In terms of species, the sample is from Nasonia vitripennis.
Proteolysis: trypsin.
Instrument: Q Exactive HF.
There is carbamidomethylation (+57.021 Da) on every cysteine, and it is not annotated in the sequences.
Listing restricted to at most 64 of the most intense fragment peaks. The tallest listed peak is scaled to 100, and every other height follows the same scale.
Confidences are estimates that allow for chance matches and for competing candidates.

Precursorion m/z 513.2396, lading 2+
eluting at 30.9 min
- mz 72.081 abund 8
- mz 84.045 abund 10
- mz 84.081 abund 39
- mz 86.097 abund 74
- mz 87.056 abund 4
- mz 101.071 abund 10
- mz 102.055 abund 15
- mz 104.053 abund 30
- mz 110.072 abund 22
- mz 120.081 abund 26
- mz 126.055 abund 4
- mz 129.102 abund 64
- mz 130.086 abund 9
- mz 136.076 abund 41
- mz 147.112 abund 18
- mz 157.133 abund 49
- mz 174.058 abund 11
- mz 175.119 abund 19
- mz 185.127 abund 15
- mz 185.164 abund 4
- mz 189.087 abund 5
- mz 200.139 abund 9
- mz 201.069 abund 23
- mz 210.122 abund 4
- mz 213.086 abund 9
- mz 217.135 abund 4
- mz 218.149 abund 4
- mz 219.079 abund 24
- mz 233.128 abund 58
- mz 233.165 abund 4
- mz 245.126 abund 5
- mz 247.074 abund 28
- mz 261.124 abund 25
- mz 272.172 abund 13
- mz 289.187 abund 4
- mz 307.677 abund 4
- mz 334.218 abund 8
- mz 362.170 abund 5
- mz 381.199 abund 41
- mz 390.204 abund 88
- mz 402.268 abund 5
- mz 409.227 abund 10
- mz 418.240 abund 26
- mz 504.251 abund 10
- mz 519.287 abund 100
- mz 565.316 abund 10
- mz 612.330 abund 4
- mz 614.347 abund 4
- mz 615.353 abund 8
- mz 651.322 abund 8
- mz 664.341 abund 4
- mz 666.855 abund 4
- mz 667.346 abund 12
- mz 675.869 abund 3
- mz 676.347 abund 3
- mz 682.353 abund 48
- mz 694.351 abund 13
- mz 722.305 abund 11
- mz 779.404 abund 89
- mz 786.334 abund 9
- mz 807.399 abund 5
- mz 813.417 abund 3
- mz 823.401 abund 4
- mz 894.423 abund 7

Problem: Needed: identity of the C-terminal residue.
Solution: Arginine (R)

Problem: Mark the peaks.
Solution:
y1 +R	175.119
y4 +GVS	418.240
y5 +T	519.287
y6 +Y	682.353
y7 +P	779.404
y7++	390.204
y8 +D	894.423
b2 +MD	247.074
y2-NH3	245.126
y6-H2O	664.341
y7-H2O++	381.199
a2	219.079
internal DP	213.086
internal PY-CO	233.128
internal PY	261.124
internal PYT	362.170
imm. V	72.081
imm. M	104.053
imm. Y	136.076

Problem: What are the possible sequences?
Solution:
1. MDPYTGVSR	0.99

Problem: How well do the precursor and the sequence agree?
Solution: The calculated m/z comes out at 513.2397, for an error of -0.1 ppm.